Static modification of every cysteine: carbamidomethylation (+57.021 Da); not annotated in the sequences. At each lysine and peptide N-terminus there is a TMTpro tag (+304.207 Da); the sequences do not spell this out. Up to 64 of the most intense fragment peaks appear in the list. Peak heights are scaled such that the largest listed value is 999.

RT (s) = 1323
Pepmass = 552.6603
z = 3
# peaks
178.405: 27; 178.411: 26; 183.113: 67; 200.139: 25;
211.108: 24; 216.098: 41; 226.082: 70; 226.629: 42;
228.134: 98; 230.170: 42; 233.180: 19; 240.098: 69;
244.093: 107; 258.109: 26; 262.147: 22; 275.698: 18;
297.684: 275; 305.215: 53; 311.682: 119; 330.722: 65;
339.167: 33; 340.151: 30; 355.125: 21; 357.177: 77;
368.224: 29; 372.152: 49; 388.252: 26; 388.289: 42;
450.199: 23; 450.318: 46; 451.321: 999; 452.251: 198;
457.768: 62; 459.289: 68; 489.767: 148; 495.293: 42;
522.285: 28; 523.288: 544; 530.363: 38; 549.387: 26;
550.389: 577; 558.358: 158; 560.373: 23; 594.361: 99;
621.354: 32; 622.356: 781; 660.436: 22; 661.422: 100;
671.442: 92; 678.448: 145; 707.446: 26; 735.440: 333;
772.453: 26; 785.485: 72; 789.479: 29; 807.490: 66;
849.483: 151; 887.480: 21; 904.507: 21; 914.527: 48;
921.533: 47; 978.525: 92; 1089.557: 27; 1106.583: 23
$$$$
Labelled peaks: 200.139: LN-CO internal, 216.098: NE-CO internal, 226.082: NE-H2O internal, 228.134: LN internal, 240.098: EQ-H2O internal, 244.093: NE internal, 258.109: EQ internal, 275.698: y2^2, 305.215: cleaved tag, 339.167: LNE-H2O internal, 357.177: LNE internal, 372.152: NEQ internal, 451.321: y1, 452.251: b1, 459.289: b2-CH4SO, 495.293: a2, 523.288: b2, 550.389: y2, 558.358: b3-CH4SO, 594.361: a3, 622.356: b3, 660.436: y3-H2O, 661.422: y3-NH3, 671.442: b4-CH4SO, 678.448: y3, 707.446: a4, 735.440: b4, 785.485: b5-CH4SO, 789.479: y4-H2O, 807.490: y4, 849.483: b5, 904.507: y5-NH3, 914.527: b6-CH4SO, 921.533: y5, 978.525: b6, 1089.557: b7-NH3, 1106.583: b7
Ranking:
* M[+15.9949]AVLNEQVK - 99%
Monoisotopic mass: 1654.9573 Da; Precursor mass error: +1.1 ppm; Intensity explained: 80%; Bond coverage: 8 of 8; From protein: Nuclear autoantigenic sperm protein (NASP, P49321); Position in protein: 618-626; Protein's organism: Homo sapiens; Neutral mass: 1654.959 Da; Order not shown by the fragments: none

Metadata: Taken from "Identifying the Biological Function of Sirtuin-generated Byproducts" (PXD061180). Sample: Homo sapiens. Recorded for this sample: strain: HCT116; material: cell lysate; extract: soluble fraction after 48-58 °C heat gradient; multiplexed treatments: water control, O-acetyl-ADP-ribose, ADP-ribose, nicotinamide, NAD, AMP (1 mM each). Enzyme: trypsin. Instrument: Orbitrap Fusion Lumos; fragmentation: HCD.